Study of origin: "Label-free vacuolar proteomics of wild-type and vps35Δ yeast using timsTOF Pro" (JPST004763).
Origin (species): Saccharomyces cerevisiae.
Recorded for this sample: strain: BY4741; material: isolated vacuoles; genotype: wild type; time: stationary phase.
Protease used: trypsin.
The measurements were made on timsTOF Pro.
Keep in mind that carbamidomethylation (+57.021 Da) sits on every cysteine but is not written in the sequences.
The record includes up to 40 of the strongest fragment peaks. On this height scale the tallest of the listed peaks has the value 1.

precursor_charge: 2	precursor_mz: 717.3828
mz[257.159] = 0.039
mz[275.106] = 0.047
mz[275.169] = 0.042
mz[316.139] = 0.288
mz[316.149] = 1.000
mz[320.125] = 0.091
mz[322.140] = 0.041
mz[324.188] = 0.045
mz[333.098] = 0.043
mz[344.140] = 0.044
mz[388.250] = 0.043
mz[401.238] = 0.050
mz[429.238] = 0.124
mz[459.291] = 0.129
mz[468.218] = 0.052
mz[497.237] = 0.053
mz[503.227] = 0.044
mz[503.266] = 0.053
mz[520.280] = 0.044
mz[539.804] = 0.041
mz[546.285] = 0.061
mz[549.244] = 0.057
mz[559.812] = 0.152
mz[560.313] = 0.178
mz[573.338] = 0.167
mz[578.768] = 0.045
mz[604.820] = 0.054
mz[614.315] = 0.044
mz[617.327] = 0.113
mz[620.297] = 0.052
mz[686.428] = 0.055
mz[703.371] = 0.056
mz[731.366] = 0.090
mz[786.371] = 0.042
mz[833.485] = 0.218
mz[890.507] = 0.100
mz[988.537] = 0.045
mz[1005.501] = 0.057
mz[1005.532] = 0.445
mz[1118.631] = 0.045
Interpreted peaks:
| m/z | ion |
|---|---|
| 275.169 | y2 |
| 388.250 | y3 |
| 890.507 | y7 |
| 1005.532 | y8 |
| 503.266 | y8++ |
| 1118.631 | y9 |
| 559.812 | y9++ |
| 316.149 | b3 |
| 429.238 | b4 |
| 257.159 | y2-H2O |
| 401.238 | a4 |
| 560.313 | y9++ isotope |
Top candidate: VDTLDCKTLIQK, low; else VDTDLCKTLIQK, very low
The order of two neighbouring residues is in doubt.